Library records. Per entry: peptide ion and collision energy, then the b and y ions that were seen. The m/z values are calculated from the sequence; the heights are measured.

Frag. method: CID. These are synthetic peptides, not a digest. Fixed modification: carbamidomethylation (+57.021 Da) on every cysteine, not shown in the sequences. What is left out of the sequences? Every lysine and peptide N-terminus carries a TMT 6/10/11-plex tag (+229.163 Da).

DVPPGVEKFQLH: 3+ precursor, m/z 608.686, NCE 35
269.161 5 y2+
345.197 7 b1+
397.219 3 y3+
444.266 12 b2+
451.276 3 y5++
515.798 4 y6++
541.318 2 b3+
544.288 4 y4+
565.332 2 y7++
593.843 9 y8++
640.884 18 b8++
642.369 2 y9++
690.896 9 y10++
695.393 9 b5+
714.419 21 b9++
740.430 3 y11++
778.448 79 b10++
794.461 3 b6+
834.990 100 b11++
901.546 1 y5+
923.504 3 b7+

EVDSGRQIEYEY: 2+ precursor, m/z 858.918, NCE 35
359.213 13 b1+
437.235 4 b6++
458.281 8 b2+
501.264 6 b7++
557.806 5 b8++
572.767 5 y9++
573.308 88 b3+
622.328 45 b9++
660.340 4 b4+
703.859 24 b10++
717.362 2 b5+
768.381 100 b11++
844.372 2 y6+
873.463 3 b6+
1000.473 1 y7+
1001.521 2 b7+
1057.495 4 y8+
1114.605 4 b8+
1144.527 99 y9+
1243.648 6 b9+
1259.554 9 y10+
1358.622 10 y11+
1406.711 3 b10+

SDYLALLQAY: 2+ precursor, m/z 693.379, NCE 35
253.118 5 y2+
381.177 24 y3+
494.261 27 y4+
595.292 8 b3+
607.345 11 y5+
678.382 8 y6+
708.377 11 b4+
779.414 32 b5+
892.498 100 b6+
1005.582 57 b7+
1133.640 14 b8+

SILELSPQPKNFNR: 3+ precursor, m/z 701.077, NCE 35
289.162 5 y2+
317.202 14 b1+
430.286 21 b2+
436.230 8 y3+
502.796 40 y6++
543.370 23 b3+
550.273 7 y4+
566.825 1 y7++
615.351 100 y8++
658.867 36 y9++
672.413 88 b4+
715.409 49 y10++
776.479 12 b10++
779.931 20 y11++
785.497 38 b5+
833.501 7 b11++
836.473 33 y12++
872.529 58 b6+
893.015 24 y13++
907.531 9 y5+
964.056 31 b13++
969.582 1 b7+
1004.584 30 y6+
1097.640 12 b8+
1132.642 2 y7+
1229.695 16 y8+
1316.727 6 y9+
1429.811 2 y10+

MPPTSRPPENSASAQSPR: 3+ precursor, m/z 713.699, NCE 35
361.211 13 b1+
450.252 5 b6++
611.826 5 b9++
620.799 8 y12++
645.331 1 y6+
656.364 1 b4+
698.850 2 y13++
742.366 1 y14++
743.396 1 b5+
747.882 1 b12++
791.398 2 b13++
792.890 2 y15++
803.401 2 y8+
826.917 2 b14++
841.416 7 y16++
889.943 100 y17++
890.946 37 b15++
899.497 1 b6+
917.444 4 y9+
934.462 6 b16++
982.989 1 b17++
1143.539 1 y11+
1240.592 6 y12+

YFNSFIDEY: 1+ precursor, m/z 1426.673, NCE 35
540.302 5 b2+
654.345 11 b3+
741.377 13 b4+
887.378 1 y7+
888.445 32 b5+
1001.529 31 b6+
1116.556 100 b7+
1245.599 51 b8+

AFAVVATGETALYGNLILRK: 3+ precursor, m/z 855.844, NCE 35
301.207 13 b1+
323.234 1 y3++
376.276 16 y1+
379.776 1 y4++
436.318 6 y5++
448.276 25 b2+
493.340 2 y6++
519.313 42 b3+
521.850 4 y7++
532.377 5 y2+
603.382 10 y8++
618.381 61 b4+
645.461 7 y3+
659.924 16 y9++
695.443 10 y10++
717.450 49 b5+
745.966 18 y11++
758.545 11 y4+
788.487 39 b6+
810.488 10 y12++
838.998 16 y13++
871.629 7 y5+
889.534 51 b7+
925.041 65 y15++
946.556 6 b8+
974.575 72 y16++
985.672 6 y6+
1024.109 38 y17++
1042.693 35 y7+
1059.628 34 y18++
1075.599 11 b9+
1095.628 16 b19++
1133.162 41 y19++
1176.646 4 b10+
1205.757 100 y8+
1247.683 3 b11+
1318.841 11 y9+
1360.767 4 b12+
1389.878 5 y10+
1490.926 5 y11+
1523.831 1 b13+
1619.968 2 y12+
1676.990 4 y13+
1694.895 2 b15+
1778.037 3 y14+
1849.074 3 y15+
1948.143 1 y16+